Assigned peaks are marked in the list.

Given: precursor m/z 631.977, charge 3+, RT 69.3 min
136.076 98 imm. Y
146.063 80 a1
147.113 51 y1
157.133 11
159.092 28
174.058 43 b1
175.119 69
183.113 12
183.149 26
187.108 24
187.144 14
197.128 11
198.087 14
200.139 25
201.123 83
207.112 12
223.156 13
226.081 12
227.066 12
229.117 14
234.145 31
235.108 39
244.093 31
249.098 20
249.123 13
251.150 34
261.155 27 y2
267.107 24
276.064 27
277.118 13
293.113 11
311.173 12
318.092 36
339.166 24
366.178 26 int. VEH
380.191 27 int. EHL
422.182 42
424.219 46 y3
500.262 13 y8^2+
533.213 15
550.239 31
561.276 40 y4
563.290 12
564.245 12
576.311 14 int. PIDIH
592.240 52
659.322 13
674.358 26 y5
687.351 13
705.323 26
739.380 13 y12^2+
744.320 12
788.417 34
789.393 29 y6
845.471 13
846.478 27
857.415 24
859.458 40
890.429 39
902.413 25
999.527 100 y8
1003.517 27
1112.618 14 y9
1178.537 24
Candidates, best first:
1) [Acetyl]-MQDVEHLPIDIHYNK (0.99)
PTMs: acetylation on the N-terminus | Chemical formula: C84H128N22O26S | Matched intensity: 35% | Cleavages seen: 10 of 14 | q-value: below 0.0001 | Taxon: Dreissena polymorpha | Measured neutral mass: 1892.909 Da

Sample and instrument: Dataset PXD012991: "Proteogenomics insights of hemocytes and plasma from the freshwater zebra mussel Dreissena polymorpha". The sample was sourced from Dreissena polymorpha. The protein sample was treated with trypsin for digestion. MS used: Q Exactive.